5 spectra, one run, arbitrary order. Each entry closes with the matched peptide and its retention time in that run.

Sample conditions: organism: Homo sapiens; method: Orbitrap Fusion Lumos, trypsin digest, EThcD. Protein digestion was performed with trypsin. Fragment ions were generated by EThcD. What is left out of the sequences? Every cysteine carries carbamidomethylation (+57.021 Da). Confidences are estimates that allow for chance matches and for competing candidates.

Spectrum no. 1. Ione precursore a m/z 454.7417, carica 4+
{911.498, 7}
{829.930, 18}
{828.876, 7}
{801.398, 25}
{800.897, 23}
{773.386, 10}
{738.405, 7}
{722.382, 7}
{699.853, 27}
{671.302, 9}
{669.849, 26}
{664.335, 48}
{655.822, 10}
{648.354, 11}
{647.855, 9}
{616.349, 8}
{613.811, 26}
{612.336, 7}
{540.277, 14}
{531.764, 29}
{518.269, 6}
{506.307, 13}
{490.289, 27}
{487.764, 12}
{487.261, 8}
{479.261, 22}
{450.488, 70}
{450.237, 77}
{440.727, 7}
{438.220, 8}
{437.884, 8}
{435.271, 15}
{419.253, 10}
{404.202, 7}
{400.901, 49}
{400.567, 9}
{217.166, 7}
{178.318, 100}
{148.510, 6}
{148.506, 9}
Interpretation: AKDFDKASQAFTAFLR (prob. 0.99)
Assigned peaks:
ion	m/z
c2	217.17
z3	419.25
y3	435.27
c8²⁺	440.73
precursor-H2O⁴⁺	450.24
precursor-NH3⁴⁺	450.49
c4	479.26
z4	490.29
y4	506.31
b10²⁺	531.76
c10²⁺	540.28
z11²⁺	612.34
c11²⁺	613.81
b12²⁺	655.82
c12²⁺	664.34
z12²⁺	669.85
c13²⁺	699.85
c6	722.38
z6	738.41
c14²⁺	773.39
z14²⁺	800.90
z14²⁺+i	801.40
c15²⁺	829.93
Retention time: 88.4 min

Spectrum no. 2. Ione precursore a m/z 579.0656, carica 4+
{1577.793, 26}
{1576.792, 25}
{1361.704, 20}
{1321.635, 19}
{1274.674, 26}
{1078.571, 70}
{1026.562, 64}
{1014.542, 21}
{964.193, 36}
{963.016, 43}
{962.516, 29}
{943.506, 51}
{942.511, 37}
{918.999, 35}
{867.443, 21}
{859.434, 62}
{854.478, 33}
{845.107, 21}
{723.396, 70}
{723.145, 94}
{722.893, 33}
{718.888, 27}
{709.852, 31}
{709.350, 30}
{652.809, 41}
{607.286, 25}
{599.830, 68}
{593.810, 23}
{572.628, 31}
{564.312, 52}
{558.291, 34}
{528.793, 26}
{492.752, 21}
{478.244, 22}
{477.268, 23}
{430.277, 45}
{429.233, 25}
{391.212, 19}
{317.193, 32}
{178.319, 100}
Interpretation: MNKSELIDAIAASADIPKAAAGR (prob. 0.90)
Assigned peaks:
ion	m/z
c3	391.21
z5	429.23
z10²⁺	477.27
c4	478.24
y11²⁺	528.79
b10²⁺	558.29
y12²⁺	564.31
b11²⁺	593.81
y13²⁺	599.83
c5	607.29
z18²⁺	854.48
z19²⁺	919.00
c18²⁺	943.51
z20²⁺	962.52
z20²⁺+i	963.02
c20²⁺	1014.54
z21²⁺	1026.56
c22²⁺	1078.57
c12	1274.67
c13	1361.70
Retention time: 102.8 min

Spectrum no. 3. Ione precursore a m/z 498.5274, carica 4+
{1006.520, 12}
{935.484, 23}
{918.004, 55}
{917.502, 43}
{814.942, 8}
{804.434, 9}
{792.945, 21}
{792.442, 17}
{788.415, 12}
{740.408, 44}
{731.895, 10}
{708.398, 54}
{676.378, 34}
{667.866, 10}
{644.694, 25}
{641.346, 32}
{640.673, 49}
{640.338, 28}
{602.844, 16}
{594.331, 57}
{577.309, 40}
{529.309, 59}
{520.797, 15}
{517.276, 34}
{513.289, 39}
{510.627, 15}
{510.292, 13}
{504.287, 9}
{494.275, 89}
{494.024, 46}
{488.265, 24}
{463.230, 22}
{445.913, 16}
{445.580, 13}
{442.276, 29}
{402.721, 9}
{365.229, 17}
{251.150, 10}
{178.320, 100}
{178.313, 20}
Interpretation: HLPDPKPALAFFQSPLGR (prob. 0.99)
Assigned peaks:
ion	m/z
b2	251.15
c3	365.23
y7²⁺	402.72
y4	442.28
b12³⁺	445.58
b12³⁺+i	445.91
b4	463.23
b13³⁺	488.27
precursor-H2O⁴⁺	494.02
precursor-NH3⁴⁺	494.28
y14³⁺	510.29
y14³⁺+i	510.63
z5	513.29
b14³⁺	517.28
b10²⁺	520.80
y5	529.31
c5	577.31
b11²⁺	594.33
c11²⁺	602.84
y6-NH3	640.34
z6	641.35
b12²⁺	667.87
c12²⁺	676.38
z13²⁺	708.40
b13²⁺	731.90
c13²⁺	740.41
z7	788.42
y7	804.43
c17²⁺	917.50
c17²⁺+i	918.00
z8	935.48
z9	1006.52
Retention time: 105.3 min

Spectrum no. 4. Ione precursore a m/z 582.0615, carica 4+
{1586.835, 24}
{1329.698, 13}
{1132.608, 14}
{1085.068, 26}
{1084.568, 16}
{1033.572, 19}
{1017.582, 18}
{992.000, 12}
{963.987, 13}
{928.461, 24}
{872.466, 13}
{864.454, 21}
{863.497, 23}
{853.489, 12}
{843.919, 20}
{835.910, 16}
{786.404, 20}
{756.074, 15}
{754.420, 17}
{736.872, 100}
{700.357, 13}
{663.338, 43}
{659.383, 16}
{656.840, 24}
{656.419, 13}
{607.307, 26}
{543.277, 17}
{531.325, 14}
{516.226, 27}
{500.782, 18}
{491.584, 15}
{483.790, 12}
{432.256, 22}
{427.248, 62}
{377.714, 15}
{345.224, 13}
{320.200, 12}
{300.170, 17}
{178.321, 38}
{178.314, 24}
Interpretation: RIGGAALDVFDDEPAVPDALKR (prob. 0.99)
Assigned peaks:
ion	m/z
b7²⁺	320.20
b8²⁺	377.71
b9²⁺	427.25
y9²⁺	483.79
y13³⁺	491.58
b10²⁺	500.78
c7	656.42
y12²⁺	663.34
y13²⁺	736.87
b8	754.42
y14²⁺	786.40
z15²⁺	835.91
y15²⁺	843.92
b9	853.49
c18²⁺	928.46
c19²⁺	963.99
z19²⁺	992.00
c10	1017.58
c21²⁺	1084.57
y21²⁺	1085.07
c11	1132.61
Probable second peptide in the scan: ALLAGNDNMALGAVSAVR (3+), giving y3 345.22, y4 432.26, y5 531.33, y7 659.38
Retention time: 102.6 min

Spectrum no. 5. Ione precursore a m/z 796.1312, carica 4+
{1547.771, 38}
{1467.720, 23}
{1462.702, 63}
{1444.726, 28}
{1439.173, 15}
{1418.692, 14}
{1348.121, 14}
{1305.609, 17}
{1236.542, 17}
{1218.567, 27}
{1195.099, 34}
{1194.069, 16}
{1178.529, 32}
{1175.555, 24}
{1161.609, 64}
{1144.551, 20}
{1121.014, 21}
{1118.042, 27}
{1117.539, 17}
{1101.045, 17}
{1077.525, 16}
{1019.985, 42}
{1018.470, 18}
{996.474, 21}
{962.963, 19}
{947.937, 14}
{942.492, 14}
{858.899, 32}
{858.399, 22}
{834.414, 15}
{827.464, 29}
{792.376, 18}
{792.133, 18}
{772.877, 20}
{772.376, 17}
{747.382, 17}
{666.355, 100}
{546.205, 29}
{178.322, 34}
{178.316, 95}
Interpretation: LQTQMQSDKNIYDGWVNDSDLIGTHFR (prob. 0.99)
Assigned peaks:
ion	m/z
c6	747.38
z13²⁺	772.38
z13²⁺+i	772.88
z7	827.46
c7	834.41
z15²⁺	858.40
z15²⁺+i	858.90
z8	942.49
y16²⁺	947.94
c16²⁺	962.96
z17²⁺	996.47
c17²⁺	1019.99
c9	1077.53
z19²⁺	1117.54
z19²⁺+i	1118.04
c19²⁺	1121.01
z10	1144.55
c20²⁺	1178.53
z21²⁺	1218.57
z23²⁺	1348.12
c25²⁺	1439.17
c12	1467.72
Retention time: 114.3 min